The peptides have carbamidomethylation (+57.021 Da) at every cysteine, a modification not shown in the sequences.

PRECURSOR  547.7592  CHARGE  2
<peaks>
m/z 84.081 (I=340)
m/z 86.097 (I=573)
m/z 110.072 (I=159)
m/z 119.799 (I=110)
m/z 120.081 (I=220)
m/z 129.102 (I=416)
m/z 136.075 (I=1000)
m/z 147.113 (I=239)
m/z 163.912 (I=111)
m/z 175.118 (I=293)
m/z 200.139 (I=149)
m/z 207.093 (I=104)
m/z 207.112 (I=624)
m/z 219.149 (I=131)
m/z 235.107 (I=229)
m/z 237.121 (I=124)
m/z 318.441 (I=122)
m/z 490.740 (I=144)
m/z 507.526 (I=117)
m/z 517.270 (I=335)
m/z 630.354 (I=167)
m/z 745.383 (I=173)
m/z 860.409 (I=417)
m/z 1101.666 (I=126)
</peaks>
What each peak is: {"imm L/I": 86.097, "imm Y": 136.075, "y1": 175.118, "a2": 207.112, "b2": 235.107, "y4": 517.270, "y5": 630.354, "y6": 745.383, "y7": 860.409}
Putative peptide: YADDIVQDR
How sure: 99%
PTMs: none
Molecular formula: C46H71N13O18
Monoisotopic mass: 1093.5040 Da
Error: -0.1 ppm
Matched intensity: 59%
Backbone bonds with an ion: 5 of 8
Protein's organism: Bacillus atrophaeus

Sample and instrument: The specimen is from Bacillus atrophaeus ATCC 9372. Conditions of this sample: strain: ATCC 9372; material: spores; extract: SDS-PAGE single band, trypsin digest. Proteins were subjected to digestion with trypsin. Analysis was carried out on Q Exactive HF.